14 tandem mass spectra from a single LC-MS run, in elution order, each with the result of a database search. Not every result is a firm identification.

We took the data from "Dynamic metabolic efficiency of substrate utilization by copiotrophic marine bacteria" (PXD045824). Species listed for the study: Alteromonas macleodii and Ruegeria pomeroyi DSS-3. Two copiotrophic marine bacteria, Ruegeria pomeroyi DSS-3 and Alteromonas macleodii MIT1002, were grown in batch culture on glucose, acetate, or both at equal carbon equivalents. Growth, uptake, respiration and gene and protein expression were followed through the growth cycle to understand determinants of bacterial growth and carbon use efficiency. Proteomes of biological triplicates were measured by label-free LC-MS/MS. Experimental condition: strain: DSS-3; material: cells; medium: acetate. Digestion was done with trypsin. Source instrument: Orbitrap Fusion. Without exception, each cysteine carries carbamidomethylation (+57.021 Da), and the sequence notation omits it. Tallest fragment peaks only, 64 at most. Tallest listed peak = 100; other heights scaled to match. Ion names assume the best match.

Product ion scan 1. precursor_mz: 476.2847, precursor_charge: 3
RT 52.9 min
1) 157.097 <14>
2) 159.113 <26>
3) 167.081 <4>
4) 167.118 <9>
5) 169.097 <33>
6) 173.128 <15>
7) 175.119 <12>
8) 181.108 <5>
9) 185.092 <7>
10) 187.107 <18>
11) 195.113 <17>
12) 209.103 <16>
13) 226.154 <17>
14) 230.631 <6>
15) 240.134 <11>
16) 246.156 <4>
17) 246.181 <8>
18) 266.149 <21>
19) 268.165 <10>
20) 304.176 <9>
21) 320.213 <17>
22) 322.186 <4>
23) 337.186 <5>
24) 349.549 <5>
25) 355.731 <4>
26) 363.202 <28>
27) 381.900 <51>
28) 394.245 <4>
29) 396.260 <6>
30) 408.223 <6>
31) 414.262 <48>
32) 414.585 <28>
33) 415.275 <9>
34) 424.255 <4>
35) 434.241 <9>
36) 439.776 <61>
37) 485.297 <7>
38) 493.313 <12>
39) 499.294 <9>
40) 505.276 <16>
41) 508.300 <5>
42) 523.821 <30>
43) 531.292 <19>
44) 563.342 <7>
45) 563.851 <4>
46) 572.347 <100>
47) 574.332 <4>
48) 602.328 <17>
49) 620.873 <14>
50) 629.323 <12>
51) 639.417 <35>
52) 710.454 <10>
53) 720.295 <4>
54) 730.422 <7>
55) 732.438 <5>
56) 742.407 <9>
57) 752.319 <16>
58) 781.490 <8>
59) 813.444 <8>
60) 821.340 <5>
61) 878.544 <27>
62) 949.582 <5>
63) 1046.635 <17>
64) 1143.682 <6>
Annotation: y12++ = 572.35; y9++ = 439.78; y12+++ = 381.90; y6 = 639.42; b2-H2O = 169.10; y11++ = 523.82; b4-H2O = 363.20; y9 = 878.54; y3++ = 159.11; b3-H2O = 266.15; b6-H2O = 531.29; b2 = 187.11; internal PK = 226.15; y6++ = 320.21; internal PP = 195.11; y11 = 1046.64; internal PPAPAA = 505.28; y13++ = 620.87; internal SP-CO = 157.10; internal PKPAV = 493.31; internal APA = 240.13; y7 = 710.45; internal PAV = 268.17; internal PP-CO = 167.12; internal PPAPA = 434.24; y2 = 246.18; y8 = 781.49; internal SP = 185.09; internal PAPAA = 408.22; y12 = 1143.68; y4-H2O = 396.26; y10 = 949.58; internal PAPA = 337.19; internal SP-H2O = 167.08; y7++ = 355.73; internal APKP = 394.25
Peptide: VSPPPAPAAPKPAVK, 0.99
Backbone bonds with an ion: 10 of 14
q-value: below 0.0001
Protein's organism: Ruegeria pomeroyi

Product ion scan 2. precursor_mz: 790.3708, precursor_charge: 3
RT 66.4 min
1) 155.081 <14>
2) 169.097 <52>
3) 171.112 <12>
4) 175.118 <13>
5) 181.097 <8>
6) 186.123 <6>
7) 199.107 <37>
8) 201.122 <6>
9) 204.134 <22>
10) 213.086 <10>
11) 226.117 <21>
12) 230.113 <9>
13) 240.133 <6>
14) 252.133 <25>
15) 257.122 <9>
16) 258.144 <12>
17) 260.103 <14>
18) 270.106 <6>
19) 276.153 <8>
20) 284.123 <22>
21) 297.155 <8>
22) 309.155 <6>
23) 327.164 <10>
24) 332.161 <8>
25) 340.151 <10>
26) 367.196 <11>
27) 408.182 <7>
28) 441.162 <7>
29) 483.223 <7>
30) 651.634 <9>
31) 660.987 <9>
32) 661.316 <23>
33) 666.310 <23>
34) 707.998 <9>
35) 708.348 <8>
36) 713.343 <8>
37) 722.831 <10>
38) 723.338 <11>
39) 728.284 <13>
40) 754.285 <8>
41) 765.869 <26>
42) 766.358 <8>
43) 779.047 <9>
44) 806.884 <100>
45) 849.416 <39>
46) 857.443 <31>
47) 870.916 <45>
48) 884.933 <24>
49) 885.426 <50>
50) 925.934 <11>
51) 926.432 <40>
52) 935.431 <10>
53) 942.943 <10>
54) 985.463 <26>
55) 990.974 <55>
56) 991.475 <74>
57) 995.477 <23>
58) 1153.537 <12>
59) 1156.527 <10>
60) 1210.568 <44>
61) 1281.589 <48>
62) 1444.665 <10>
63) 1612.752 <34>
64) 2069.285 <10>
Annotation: y15++ = 806.88; y12 = 1281.59; y17++ = 870.92; y11 = 1210.57; y18-NH3++ = 926.43; y15 = 1612.75; y19++ = 985.46; y8 = 995.48; internal GPA = 226.12; y2-H2O = 258.14; y10 = 1153.54; y18-H2O++ = 925.93; y13++ isotope = 723.34; internal GPAT = 327.16; y13 = 1444.67; y13++ = 722.83; internal QGA = 257.12; internal SAA = 230.11; y2 = 276.15; internal GAPA = 297.16; internal PAY = 332.16; y21+++ = 713.34; b6-H2O = 483.22; internal APA = 240.13
Peptide: SSGPATQGAPAYAGSAASERFEEK, 0.90
Backbone bonds with an ion: 10 of 23
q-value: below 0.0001
Protein's organism: Ruegeria pomeroyi

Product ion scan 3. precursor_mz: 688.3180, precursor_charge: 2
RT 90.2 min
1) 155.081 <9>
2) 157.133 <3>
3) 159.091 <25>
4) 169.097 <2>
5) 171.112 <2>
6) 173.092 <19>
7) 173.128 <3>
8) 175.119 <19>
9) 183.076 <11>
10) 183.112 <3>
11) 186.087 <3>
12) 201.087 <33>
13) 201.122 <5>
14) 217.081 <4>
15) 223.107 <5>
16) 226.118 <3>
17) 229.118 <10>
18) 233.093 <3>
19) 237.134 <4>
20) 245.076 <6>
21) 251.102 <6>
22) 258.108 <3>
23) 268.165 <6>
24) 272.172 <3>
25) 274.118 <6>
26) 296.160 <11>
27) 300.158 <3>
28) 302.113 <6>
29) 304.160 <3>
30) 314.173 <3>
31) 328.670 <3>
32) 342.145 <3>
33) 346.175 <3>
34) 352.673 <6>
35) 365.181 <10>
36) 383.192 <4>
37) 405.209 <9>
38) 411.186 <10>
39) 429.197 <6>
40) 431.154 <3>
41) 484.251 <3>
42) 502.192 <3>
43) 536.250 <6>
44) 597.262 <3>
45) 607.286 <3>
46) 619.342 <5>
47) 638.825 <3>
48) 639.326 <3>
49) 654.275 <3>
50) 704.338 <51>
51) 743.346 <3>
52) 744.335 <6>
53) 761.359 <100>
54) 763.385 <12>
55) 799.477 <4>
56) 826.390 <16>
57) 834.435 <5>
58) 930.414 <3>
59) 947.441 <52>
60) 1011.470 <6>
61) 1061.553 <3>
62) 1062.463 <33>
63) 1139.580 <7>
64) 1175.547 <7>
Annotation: y7 = 761.36; y8 = 947.44; y6 = 704.34; y9 = 1062.46; b2 = 201.09; imm W = 159.09; y1 = 175.12; a2 = 173.09; b3-H2O = 296.16; b2-H2O = 183.08; internal LD = 229.12; b4-H2O = 411.19; y3 = 405.21; internal GP = 155.08; y10 = 1175.55; internal DW = 302.11; b4 = 429.20; y4 = 536.25; y6++ = 352.67; y7-NH3 = 744.34; internal DW-CO = 274.12; internal LD-CO = 201.12; y2 = 304.16; y5 = 607.29; b5-H2O = 597.26; b3 = 314.17; y8-NH3 = 930.41; y7-H2O = 743.35; internal MT = 233.09; internal ALD = 300.16; internal GPA = 226.12; internal PA = 169.10
Peptide: EALDWGPAMTER, 0.99
Backbone bonds with an ion: 10 of 11
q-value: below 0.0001
Protein's organism: Ruegeria pomeroyi

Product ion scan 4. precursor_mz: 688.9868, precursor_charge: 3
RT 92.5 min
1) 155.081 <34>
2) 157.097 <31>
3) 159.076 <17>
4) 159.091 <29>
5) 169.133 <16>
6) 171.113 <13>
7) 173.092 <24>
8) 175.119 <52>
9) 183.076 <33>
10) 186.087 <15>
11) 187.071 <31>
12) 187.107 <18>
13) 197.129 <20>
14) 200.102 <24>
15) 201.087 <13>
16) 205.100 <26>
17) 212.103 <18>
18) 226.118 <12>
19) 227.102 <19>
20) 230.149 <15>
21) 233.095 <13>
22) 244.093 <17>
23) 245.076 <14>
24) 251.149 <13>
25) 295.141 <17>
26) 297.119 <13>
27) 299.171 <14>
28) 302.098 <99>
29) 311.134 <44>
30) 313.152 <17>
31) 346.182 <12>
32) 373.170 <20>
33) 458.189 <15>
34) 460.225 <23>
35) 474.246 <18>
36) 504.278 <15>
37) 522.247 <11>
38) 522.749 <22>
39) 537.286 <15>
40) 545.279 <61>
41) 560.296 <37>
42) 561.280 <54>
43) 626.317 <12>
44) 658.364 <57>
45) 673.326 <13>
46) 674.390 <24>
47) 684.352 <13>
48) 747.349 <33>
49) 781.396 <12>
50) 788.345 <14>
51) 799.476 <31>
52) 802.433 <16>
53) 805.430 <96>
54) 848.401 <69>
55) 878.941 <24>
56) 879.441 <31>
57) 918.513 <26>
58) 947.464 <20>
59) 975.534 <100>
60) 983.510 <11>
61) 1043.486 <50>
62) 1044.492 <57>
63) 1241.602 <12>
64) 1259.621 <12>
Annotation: y7 = 848.40; y5 = 561.28; y1 = 175.12; y6 = 747.35; imm W = 159.09; a2 = 205.10; y4 = 460.23; y8 = 947.46; y8++ = 474.25; internal PNT-H2O = 295.14; internal PNT = 313.15; b8-H2O = 788.35; b2 = 233.10; y11 = 1259.62; y11-H2O = 1241.60
Peptide: TMSGATWAPNTVTWTGNNR, 0.90
Backbone bonds with an ion: 8 of 18
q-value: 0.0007
Protein's organism: Ruegeria pomeroyi

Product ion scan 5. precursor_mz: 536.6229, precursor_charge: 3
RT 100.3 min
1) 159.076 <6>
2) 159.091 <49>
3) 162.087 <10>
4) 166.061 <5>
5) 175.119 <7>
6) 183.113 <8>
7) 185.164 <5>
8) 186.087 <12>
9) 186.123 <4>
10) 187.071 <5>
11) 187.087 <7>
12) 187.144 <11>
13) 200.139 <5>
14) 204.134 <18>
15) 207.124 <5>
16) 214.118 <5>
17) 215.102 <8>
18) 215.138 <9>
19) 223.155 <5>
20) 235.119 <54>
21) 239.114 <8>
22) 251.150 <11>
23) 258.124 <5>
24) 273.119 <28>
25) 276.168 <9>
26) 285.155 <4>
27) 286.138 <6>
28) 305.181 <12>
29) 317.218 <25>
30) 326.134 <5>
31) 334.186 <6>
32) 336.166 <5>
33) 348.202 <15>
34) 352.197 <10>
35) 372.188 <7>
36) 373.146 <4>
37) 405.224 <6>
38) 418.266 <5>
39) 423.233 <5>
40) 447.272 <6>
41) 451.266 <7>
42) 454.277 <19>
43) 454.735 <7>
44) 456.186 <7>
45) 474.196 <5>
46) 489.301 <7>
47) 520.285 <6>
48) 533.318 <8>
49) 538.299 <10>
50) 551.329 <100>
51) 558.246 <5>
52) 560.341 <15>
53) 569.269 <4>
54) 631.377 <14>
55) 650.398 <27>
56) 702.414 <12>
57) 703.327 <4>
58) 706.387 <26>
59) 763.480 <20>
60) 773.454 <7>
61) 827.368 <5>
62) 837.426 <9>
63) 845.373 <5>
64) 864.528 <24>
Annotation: y5 = 551.33; internal PH = 235.12; imm W = 159.09; b3 = 273.12; y6 = 650.40; y3 = 317.22; y8 = 864.53; y7 = 763.48; y4 = 454.28; y2 = 204.13; internal PHI = 348.20; internal GQ = 186.09; internal TI-CO = 187.14; internal HI = 251.15; internal TI = 215.14; y5++ = 276.17; internal VD = 215.10; b4 = 372.19; internal DA-CO = 159.08; internal IVPH = 447.27; internal VDA = 286.14; internal VPH = 334.19; internal PHIG = 405.22; internal HI-CO = 223.16; b8-H2O = 827.37; b6 = 558.25; b8 = 845.37; internal AW = 258.12; internal DA = 187.07; internal PH-CO = 207.12; internal DAWT = 474.20; internal GQV = 285.16; y2-H2O = 186.12
Peptide: SGQVDAWTIVPHIGK, 0.99
Backbone bonds with an ion: 10 of 14
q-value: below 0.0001
Protein's organism: Ruegeria pomeroyi

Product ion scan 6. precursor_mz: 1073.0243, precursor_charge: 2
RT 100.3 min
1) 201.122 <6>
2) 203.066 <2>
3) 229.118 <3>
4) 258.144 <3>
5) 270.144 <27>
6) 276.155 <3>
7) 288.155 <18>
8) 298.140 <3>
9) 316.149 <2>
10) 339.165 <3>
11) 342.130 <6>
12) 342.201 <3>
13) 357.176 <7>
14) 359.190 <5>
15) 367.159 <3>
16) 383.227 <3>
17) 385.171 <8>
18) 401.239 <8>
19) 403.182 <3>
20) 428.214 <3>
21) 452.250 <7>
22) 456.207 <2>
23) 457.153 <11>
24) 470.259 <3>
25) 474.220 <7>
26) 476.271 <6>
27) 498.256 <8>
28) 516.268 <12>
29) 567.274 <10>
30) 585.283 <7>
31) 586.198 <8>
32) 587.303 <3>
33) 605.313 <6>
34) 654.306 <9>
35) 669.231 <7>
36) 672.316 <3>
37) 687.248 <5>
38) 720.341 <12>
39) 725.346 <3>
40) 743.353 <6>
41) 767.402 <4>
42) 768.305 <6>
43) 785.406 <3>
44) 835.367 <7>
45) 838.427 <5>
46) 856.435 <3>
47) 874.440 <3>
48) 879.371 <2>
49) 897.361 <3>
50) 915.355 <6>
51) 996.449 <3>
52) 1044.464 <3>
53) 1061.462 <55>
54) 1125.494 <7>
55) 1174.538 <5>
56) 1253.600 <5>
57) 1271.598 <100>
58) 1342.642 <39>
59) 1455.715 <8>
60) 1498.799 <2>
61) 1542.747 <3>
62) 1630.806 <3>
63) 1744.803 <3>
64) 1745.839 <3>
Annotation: y11 = 1271.60; y9 = 1061.46; y12 = 1342.64; b3-H2O = 270.14; b3 = 288.16; b5 = 516.27; y6 = 720.34; internal PEDD = 457.15; b5-H2O = 498.26; b4 = 401.24; internal PEDDE = 586.20; y13 = 1455.72; y7 = 835.37; b6-H2O = 585.28; y5 = 605.31; internal PED = 342.13; y4 = 476.27; internal SI = 201.12; y10 = 1174.54; internal PEDDET = 687.25; internal SSLA = 359.19; internal LD = 229.12; y14 = 1542.75; internal LDSS = 403.18; y5-H2O = 587.30; b8-H2O = 785.41; y2-H2O = 258.14; internal LDS-H2O = 298.14; y2 = 276.16; b7-H2O = 672.32; internal ILD = 342.20; b4-H2O = 383.23; y16 = 1744.80; b9-H2O = 856.44; internal LDS = 316.15; internal DS = 203.07
Peptide: SSILDSSLAPLPEDDETVEK, 0.99
Backbone bonds with an ion: 14 of 19
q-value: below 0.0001
Protein's organism: Ruegeria pomeroyi

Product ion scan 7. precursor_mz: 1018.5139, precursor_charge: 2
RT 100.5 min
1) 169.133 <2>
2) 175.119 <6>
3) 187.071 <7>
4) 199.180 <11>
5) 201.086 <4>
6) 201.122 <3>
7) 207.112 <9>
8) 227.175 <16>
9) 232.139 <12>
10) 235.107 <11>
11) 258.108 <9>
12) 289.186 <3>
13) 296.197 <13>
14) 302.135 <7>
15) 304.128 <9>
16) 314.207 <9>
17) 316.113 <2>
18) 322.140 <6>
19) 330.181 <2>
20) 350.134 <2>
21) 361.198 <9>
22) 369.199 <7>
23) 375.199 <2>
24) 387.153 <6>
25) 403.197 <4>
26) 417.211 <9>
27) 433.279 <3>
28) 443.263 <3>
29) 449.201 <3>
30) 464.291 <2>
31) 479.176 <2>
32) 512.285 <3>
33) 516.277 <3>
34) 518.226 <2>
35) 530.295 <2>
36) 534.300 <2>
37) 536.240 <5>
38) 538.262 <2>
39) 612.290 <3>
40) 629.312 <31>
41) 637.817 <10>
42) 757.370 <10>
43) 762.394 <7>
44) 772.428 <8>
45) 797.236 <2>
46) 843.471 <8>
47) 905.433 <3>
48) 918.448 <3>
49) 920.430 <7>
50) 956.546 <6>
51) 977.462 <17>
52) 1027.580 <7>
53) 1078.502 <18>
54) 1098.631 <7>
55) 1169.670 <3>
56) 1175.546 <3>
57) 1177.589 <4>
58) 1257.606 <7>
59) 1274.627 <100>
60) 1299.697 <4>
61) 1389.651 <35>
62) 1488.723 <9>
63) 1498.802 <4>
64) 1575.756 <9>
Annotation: y11 = 1274.63; y12 = 1389.65; y5 = 629.31; y9 = 1078.50; y8 = 977.46; b2 = 227.18; b3-H2O = 296.20; y2 = 232.14; internal SF = 235.11; a2 = 199.18; y11++ = 637.82; y6 = 757.37; internal SFS-H2O = 304.13; internal SF-CO = 207.11; y14 = 1575.76; b3 = 314.21; y13 = 1488.72; y7 = 920.43; y3 = 369.20; internal SVD = 302.14; y11-NH3 = 1257.61; b7 = 762.39; y1 = 175.12; internal SFS = 322.14; y10 = 1177.59; internal LS = 201.12; internal FSVD = 449.20; b4-H2O = 443.26; y5-NH3 = 612.29; y16++ = 905.43; b5-H2O = 530.30
Peptide: ILSFSVDPVTGYQPYHGR, 0.99
Backbone bonds with an ion: 15 of 17
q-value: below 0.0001
Protein's organism: Ruegeria pomeroyi

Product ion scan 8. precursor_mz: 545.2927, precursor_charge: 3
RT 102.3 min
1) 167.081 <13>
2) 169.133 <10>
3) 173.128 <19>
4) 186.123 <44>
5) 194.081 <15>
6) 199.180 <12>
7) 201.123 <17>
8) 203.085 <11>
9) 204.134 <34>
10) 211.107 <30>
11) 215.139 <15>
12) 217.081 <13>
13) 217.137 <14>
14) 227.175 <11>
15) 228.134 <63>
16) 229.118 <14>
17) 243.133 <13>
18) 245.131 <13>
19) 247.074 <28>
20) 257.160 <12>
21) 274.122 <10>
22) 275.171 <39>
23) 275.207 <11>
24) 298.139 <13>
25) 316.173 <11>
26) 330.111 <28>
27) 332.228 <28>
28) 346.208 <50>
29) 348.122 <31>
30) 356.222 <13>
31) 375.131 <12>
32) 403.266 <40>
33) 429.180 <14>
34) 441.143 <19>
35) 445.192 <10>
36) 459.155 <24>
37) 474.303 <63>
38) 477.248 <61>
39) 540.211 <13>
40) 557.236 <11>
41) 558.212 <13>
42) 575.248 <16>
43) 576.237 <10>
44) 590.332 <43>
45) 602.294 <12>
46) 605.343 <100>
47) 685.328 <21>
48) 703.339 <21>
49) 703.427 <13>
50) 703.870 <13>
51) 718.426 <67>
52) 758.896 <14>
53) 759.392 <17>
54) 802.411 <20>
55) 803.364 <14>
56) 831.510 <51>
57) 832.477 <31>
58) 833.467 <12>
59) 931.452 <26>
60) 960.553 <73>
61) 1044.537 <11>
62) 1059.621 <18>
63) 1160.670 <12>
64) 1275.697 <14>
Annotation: none
Peptide: no reliable match

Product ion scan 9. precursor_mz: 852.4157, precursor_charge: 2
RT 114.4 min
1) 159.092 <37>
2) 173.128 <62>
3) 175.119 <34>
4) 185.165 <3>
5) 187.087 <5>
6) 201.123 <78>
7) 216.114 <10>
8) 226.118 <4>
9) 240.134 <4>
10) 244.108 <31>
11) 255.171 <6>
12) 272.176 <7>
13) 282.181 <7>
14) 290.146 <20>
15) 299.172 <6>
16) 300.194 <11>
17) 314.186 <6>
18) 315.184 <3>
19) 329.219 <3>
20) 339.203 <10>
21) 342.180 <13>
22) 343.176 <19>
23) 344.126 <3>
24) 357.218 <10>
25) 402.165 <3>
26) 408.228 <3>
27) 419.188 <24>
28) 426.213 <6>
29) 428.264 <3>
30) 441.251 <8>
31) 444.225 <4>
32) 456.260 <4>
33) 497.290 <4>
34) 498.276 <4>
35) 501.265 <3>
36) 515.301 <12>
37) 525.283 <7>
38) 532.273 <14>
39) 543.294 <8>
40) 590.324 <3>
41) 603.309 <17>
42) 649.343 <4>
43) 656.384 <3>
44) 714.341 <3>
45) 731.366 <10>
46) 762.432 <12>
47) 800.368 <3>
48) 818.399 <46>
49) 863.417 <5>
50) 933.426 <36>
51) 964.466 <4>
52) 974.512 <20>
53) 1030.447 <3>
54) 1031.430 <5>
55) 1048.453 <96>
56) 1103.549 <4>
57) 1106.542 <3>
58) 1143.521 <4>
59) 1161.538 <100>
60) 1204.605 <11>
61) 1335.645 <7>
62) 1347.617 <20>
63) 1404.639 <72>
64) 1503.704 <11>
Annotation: y10 = 1161.54; y9 = 1048.45; b2 = 201.12; y12 = 1404.64; a2 = 173.13; y7 = 818.40; imm W = 159.09; y8 = 933.43; y1 = 175.12; internal GW = 244.11; y3 = 419.19; y11 = 1347.62; y2 = 290.15; internal VGW = 343.18; y5 = 603.31; y4 = 532.27; a5 = 515.30; y13 = 1503.70; b3 = 300.19; y6 = 731.37; b4-H2O = 339.20; internal GW-CO = 216.11; b5 = 543.29; b3-H2O = 282.18; b5-H2O = 525.28; y9-NH3 = 1031.43; internal LVGW = 456.26; y10-H2O = 1143.52; y3-NH3 = 402.17; y9-H2O = 1030.45; y6-NH3 = 714.34
Peptide: SLVGWLDDSQAIEDR, 0.99
Backbone bonds with an ion: 13 of 14
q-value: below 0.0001
Protein's organism: Ruegeria pomeroyi

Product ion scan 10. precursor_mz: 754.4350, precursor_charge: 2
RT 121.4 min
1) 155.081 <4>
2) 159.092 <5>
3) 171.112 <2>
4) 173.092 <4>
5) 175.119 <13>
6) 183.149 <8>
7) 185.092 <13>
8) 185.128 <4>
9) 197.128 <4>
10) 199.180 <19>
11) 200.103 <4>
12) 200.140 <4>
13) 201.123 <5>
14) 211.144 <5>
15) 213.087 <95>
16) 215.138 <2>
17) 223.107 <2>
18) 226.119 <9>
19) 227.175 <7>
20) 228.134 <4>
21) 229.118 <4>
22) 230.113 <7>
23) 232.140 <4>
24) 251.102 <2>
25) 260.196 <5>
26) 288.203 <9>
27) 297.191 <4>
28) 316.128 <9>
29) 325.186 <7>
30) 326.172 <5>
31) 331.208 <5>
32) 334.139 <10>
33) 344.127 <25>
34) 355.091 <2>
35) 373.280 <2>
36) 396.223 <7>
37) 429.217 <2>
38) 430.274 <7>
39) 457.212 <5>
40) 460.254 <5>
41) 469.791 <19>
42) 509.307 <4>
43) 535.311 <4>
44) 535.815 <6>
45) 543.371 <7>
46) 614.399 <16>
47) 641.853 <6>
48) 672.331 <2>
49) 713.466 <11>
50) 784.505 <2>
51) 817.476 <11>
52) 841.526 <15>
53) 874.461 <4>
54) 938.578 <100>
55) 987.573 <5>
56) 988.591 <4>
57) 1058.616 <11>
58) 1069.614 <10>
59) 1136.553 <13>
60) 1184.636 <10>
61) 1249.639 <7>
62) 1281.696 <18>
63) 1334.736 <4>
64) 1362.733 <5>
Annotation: y10 = 938.58; internal PD = 213.09; internal PDM = 344.13; a2 = 199.18; y10++ = 469.79; y13 = 1281.70; y6 = 614.40; y9 = 841.53; y1 = 175.12; internal PD-CO = 185.09; y7 = 713.47; y11 = 1069.61; y12 = 1184.64; internal PGA = 226.12; internal LP-CO = 183.15; b2 = 227.18; y4 = 430.27; internal PGAVA = 396.22; internal PGAV = 325.19; internal LPD = 326.17; internal LP = 211.14; y3 = 331.21; internal LPDM = 457.21; y2 = 232.14; internal AL = 185.13; y11++ = 535.31; internal PGAVAL = 509.31; internal PG = 155.08; internal GAV = 228.13; y8 = 784.51; internal AV = 171.11
Peptide: LLPDMPGAVALVVGR, 0.99
Backbone bonds with an ion: 12 of 14
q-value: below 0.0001
Protein's organism: Ruegeria pomeroyi

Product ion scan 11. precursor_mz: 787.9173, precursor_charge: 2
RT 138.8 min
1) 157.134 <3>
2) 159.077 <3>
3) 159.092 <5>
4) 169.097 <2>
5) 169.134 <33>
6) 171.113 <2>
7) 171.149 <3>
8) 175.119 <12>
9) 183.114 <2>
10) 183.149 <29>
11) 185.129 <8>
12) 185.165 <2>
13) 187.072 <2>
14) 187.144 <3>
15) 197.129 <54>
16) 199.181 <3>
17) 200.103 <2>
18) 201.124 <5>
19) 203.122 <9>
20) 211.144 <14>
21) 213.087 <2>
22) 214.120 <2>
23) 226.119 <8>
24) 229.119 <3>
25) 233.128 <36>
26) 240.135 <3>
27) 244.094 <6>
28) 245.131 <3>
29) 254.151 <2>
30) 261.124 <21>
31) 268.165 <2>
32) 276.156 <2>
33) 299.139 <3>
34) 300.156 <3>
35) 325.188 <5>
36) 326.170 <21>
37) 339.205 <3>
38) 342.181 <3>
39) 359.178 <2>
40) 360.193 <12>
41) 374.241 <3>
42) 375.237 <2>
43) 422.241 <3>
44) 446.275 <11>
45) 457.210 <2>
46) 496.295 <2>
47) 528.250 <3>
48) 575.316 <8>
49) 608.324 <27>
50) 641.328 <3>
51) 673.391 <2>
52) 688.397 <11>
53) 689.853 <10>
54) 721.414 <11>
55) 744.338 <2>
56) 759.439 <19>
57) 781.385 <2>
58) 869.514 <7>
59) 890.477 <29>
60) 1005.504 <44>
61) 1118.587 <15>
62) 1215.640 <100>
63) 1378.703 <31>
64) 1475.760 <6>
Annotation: y11 = 1215.64; b2 = 197.13; y9 = 1005.50; internal PY-CO = 233.13; a2 = 169.13; y12 = 1378.70; internal PI-CO = 183.15; y8 = 890.48; y11++ = 608.32; internal PY = 261.12; internal PID = 326.17; y7 = 759.44; y10 = 1118.59; internal PI = 211.14; y1 = 175.12; b3 = 360.19; y6 = 688.40; y4 = 446.28; y12++ = 689.85; internal AL = 185.13; y5 = 575.32; y13 = 1475.76; internal LS = 201.12; internal ID = 229.12; internal AL-CO = 157.13; b3-H2O = 342.18; internal PIDMA = 528.25; y3 = 375.24; internal LS-H2O = 183.11; internal PIDM = 457.21
Peptide: VPYPIDMALEALSR, 0.99
Backbone bonds with an ion: 12 of 13
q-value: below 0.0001
Protein's organism: Ruegeria pomeroyi

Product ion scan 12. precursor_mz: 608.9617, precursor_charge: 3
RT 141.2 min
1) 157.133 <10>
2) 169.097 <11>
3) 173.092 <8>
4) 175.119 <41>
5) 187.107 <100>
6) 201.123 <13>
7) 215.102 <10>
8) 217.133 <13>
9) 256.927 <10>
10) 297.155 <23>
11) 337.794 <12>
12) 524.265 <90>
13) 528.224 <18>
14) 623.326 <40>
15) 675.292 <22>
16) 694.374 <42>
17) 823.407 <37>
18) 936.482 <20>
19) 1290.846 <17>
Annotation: a2 = 187.11; y4 = 524.27; y6 = 694.37; y1 = 175.12; y5 = 623.33; y7 = 823.41; internal PAQ = 297.16; internal PAQCAF = 675.29; y8 = 936.48; internal PAQCA = 528.22; internal PA = 169.10; b2 = 215.10
Peptide: DVPAQCAFLEAVFAMR, 0.90
Backbone bonds with an ion: 7 of 15
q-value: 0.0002
Protein's organism: Ruegeria pomeroyi

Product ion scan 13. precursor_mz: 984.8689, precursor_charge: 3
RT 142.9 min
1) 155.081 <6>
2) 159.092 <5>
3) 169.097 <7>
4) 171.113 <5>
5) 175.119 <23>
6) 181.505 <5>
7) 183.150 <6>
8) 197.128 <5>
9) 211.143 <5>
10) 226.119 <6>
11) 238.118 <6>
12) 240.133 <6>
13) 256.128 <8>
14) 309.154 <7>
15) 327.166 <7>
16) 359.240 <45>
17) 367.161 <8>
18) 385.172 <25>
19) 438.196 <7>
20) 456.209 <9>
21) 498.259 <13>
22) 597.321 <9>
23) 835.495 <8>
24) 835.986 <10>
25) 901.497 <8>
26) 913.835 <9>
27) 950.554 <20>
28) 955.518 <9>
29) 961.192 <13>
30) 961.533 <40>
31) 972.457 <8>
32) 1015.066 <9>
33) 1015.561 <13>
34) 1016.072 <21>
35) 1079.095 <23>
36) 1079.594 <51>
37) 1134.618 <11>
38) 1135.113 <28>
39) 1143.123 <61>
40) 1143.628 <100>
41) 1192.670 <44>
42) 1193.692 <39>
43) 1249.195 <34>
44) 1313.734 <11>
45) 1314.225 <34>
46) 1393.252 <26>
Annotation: y20++ isotope = 1143.63; y20++ = 1143.12; y19++ isotope = 1079.59; y3 = 359.24; y21++ = 1192.67; y26+++ isotope = 961.53; y22++ = 1249.20; y20-NH3++ isotope = 1135.11; internal PGTE = 385.17; y19++ = 1079.10; y1 = 175.12; y18++ 2nd isotope = 1016.07; y17++ = 950.55; internal PGTEL = 498.26; y18++ isotope = 1015.56; y26+++ = 961.19; y20-NH3++ = 1134.62; y23++ = 1313.73; b5 = 456.21; internal PGTELV = 597.32; y18++ = 1015.07; y15++ = 835.50; internal PGT = 256.13; b4-H2O = 309.15; b5-H2O = 438.20; b4 = 327.17; b2 = 169.10; b3 = 226.12; internal PGT-H2O = 238.12
Peptide: APGTELVQQEVMAAGLLRPQYLLDALR, 0.90
Backbone bonds with an ion: 13 of 26
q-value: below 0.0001
Protein's organism: Ruegeria pomeroyi

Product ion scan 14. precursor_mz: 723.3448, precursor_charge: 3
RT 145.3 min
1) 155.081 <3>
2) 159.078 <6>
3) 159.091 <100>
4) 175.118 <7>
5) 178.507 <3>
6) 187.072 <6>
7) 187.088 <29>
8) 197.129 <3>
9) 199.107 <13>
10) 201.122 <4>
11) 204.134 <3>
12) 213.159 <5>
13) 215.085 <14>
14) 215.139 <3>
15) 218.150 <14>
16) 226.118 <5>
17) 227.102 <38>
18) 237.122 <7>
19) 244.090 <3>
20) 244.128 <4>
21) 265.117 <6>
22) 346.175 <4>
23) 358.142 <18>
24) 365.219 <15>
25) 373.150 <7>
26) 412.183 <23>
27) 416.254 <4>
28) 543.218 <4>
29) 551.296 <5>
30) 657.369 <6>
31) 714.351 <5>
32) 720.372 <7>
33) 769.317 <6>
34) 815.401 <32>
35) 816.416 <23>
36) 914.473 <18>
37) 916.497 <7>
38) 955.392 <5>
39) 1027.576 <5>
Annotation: imm W = 159.09; internal PE = 227.10; y6 = 815.40; internal PGAAD = 412.18; y7 = 914.47; internal PEM = 358.14; y3 = 365.22; y2 = 218.15; internal PE-CO = 199.11; internal TY-CO = 237.12; b3 = 373.15; internal TY = 265.12; a2 = 159.08; b2 = 187.07; internal PGA = 226.12; y5 = 714.35; y8 = 1027.58; b9 = 955.39; y4 = 551.30; internal LV = 213.16; y2-NH3 = 201.12; internal PG = 155.08
Peptide: DAWPEMPGAADLVTYWFAK, 0.99
Backbone bonds with an ion: 10 of 18
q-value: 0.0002
Protein's organism: Ruegeria pomeroyi